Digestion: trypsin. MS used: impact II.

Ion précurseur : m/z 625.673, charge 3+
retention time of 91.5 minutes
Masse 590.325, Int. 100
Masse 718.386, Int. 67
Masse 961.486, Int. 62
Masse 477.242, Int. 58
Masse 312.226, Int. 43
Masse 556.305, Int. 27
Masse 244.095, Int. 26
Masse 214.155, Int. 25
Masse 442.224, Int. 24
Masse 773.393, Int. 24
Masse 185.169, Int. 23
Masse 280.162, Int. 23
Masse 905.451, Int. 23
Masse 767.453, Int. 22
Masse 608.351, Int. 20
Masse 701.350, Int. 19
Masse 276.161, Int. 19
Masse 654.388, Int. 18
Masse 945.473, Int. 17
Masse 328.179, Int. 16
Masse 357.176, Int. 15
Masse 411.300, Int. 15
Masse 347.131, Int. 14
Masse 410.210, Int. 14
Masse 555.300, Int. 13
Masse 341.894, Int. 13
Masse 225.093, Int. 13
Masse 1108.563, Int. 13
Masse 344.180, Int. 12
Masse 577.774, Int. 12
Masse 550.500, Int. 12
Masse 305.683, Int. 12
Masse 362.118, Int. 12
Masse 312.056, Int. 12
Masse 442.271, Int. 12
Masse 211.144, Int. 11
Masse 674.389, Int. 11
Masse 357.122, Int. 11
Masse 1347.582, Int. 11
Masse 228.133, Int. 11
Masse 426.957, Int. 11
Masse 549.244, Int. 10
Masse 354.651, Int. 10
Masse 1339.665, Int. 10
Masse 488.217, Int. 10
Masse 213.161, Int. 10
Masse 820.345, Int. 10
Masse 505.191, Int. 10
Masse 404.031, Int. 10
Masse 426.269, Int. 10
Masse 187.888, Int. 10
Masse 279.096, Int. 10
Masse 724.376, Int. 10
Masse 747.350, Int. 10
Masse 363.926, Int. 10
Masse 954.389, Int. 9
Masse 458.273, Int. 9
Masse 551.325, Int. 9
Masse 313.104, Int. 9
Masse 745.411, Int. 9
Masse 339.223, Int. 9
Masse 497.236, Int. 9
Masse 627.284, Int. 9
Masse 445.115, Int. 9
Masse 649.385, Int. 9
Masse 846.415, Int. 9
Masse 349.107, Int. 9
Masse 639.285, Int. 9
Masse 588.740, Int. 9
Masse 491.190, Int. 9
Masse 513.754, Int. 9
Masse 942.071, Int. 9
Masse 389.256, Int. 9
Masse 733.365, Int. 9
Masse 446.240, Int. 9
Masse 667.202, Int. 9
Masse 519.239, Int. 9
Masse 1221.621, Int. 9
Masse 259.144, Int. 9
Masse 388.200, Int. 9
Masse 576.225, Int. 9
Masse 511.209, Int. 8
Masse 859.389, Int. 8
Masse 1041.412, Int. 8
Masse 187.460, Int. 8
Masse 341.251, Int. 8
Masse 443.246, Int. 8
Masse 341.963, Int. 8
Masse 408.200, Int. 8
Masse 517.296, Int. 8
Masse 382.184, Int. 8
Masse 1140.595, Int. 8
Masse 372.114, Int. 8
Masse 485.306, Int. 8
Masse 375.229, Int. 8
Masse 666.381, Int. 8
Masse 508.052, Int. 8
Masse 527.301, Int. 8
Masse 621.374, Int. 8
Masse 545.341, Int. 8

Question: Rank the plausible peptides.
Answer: VIVVQDIFGWQLSNTR
Certainty: almost certain

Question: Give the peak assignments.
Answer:
| m/z | ion |
|---|---|
| 213.161 | b2+ |
| 259.144 | y2-NH3+ |
| 276.161 | y2+ |
| 312.226 | b3+ |
| 357.176 | internal QDI |
| 411.300 | b4+ |
| 477.242 | y4+ |
| 519.239 | internal FGWQ |
| 590.325 | y5+ |
| 654.388 | b6+ |
| 701.350 | y6-NH3+ |
| 718.386 | y6+ |
| 767.453 | b7+ |
| 773.393 | y13-H2O++ |
| 961.486 | y8+ |
| 1108.563 | y9+ |
| 1140.595 | b10-NH3+ |
| 1221.621 | y10+ |

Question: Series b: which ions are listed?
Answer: b2, b3, b4, b6 and b7.

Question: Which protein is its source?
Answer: Carboxymethylenebutenolidase homolog (Cmbl, Q7TP52), residues 45 to 60.

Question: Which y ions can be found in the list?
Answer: y2, y4, y5, y6, y8, y9 and y10.

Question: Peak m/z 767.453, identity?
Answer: m/z 767.453 is identified as b7+, representing the first 7 residues (VIVVQDI), charge 1+.